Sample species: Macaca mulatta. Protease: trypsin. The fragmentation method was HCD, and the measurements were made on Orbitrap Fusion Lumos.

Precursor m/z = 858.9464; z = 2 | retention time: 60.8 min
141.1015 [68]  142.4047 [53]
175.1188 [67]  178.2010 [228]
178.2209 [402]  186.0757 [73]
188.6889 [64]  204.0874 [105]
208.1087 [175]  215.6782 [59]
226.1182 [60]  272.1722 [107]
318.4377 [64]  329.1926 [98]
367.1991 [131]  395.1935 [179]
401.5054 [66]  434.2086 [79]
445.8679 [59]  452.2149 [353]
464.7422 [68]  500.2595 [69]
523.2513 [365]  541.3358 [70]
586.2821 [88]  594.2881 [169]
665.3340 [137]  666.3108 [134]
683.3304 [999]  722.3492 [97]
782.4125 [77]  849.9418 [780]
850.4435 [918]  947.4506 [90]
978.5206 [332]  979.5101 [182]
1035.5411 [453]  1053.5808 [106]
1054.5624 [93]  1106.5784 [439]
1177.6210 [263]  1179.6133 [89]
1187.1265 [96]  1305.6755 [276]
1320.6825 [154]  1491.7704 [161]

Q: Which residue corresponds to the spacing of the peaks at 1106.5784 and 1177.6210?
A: The difference is 71.0426, which corresponds to alanine (A), residue mass 71.0371.

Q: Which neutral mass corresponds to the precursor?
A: 1715.878 Da. Working: subtract the proton mass 1.00728 from the m/z, then multiply by 2.

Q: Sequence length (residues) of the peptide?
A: Its length is 18 residues.

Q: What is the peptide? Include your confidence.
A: QPSVGAAAGPVVPPC(cam)PGR - confident, 99%

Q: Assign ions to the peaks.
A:
y1+ 175.1188
y3+ 329.1926
y5+ 586.2821
y6+ 683.3304
y9+ 978.5206
y10+ 1035.5411
y11+ 1106.5784
y12+ 1177.6210
y14+ 1305.6755
y16+ 1491.7704
b2+ 226.1182
y6-NH3+ 666.3108
b2-H2O+ 208.1087
b4-NH3+ 395.1935
b5-NH3+ 452.2149
b6-NH3+ 523.2513
b7-NH3+ 594.2881
b8-NH3+ 665.3340
b9-NH3+ 722.3492
precursor-H2O++ 849.9418
precursor-NH3++ 850.4435

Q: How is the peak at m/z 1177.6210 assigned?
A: m/z 1177.6210 is identified as y12+, representing the last 12 residues (AAGPVVPPCPGR), charge 1+.

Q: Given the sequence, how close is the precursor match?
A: The calculated m/z is 858.9461, so the error is +0.3 ppm.

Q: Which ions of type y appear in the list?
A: y1, y3, y5, y6, y9, y10, y11, y12, y14 and y16.

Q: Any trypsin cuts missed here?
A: No site was missed.